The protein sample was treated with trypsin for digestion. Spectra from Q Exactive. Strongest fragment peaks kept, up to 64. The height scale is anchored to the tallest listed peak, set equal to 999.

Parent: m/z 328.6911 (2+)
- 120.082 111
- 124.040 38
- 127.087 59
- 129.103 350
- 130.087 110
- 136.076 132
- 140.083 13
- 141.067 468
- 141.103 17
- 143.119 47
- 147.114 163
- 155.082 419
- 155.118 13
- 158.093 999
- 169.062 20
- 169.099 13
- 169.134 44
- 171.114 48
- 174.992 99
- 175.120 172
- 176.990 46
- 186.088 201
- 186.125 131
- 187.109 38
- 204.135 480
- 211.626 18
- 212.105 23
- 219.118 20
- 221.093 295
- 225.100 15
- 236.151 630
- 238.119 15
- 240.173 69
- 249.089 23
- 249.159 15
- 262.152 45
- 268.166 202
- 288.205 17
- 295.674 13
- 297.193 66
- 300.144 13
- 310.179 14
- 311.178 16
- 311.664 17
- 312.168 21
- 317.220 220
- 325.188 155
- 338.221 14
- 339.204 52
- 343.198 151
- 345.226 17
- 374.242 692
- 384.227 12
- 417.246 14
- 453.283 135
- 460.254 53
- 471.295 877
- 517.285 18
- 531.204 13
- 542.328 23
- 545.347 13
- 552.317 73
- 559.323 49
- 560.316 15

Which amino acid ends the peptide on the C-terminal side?
The residue is lysine (K).

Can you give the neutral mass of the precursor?
655.368 Da, found by subtracting 1.00728 from the m/z and multiplying the difference by 2.

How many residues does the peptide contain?
Peptide length = 7 residues.

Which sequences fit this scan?
NAPGLGK
ID confidence: 99%

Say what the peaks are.
- 147.114: y1
- 204.135: y2
- 317.220: y3
- 374.242: y4
- 471.295: y5
- 236.151: y5 2+
- 542.328: y6
- 186.088: b2
- 129.103: y1-H2O
- 130.087: y1-NH3
- 186.125: y2-H2O
- 187.109: y2-NH3
- 169.062: b2-NH3
- 158.093: a2
- 127.087: internal PG-CO
- 141.103: internal AP-CO
- 143.119: internal GL-CO
- 155.082: internal PG
- 169.099: internal AP
- 171.114: internal GL
- 268.166: internal PGL
- 325.188: internal PGLG
- 339.204: internal APGL

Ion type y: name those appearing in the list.
y1, y2, y3, y4, y5 and y6.

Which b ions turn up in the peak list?
b2.

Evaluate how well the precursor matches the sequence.
m/z (calc) = 328.6899; error = +3.5 ppm.

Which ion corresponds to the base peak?
m/z 158.093 = a2; the first 2 residues (NA), charge 1+, minus CO.